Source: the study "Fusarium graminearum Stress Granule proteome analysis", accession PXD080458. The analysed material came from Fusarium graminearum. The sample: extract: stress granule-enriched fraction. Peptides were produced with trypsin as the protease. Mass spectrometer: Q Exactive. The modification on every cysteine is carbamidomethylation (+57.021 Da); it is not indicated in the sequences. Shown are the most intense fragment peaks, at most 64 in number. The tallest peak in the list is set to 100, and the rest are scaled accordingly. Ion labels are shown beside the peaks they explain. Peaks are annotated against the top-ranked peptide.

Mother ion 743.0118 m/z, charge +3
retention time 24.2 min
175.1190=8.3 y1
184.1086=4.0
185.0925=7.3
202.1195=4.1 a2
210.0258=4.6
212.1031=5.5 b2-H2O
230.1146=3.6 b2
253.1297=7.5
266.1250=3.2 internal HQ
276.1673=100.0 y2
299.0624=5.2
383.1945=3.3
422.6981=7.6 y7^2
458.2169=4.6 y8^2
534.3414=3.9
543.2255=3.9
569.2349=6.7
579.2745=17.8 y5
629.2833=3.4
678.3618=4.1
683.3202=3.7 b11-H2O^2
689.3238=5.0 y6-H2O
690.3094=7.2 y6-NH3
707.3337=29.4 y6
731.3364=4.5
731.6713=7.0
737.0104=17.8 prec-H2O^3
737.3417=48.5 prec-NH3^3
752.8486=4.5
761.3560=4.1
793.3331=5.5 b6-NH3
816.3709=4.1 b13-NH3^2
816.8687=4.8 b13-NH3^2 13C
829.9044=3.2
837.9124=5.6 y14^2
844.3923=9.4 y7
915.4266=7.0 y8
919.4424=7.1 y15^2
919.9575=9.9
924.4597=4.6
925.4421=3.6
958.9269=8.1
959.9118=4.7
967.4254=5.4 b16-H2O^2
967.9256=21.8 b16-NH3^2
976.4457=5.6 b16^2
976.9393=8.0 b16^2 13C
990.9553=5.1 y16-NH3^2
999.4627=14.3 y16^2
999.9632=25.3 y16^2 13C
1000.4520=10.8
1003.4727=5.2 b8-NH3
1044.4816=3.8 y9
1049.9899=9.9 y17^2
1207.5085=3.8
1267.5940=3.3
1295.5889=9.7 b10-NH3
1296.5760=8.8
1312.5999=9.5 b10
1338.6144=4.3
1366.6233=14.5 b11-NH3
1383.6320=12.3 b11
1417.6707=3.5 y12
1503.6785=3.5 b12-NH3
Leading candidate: QTCYTRPLYEAHQSTDTR
Assignment confidence: 0.99
Lower-ranked matches: none
Modifications: only the fixed ones | Chemical formula: C93H143N29O33S | Monoisotopic mass: 2226.0124 Da | Error: +0.5 ppm | Bond coverage: 12 of 17 | Neutral mass: 2226.014 Da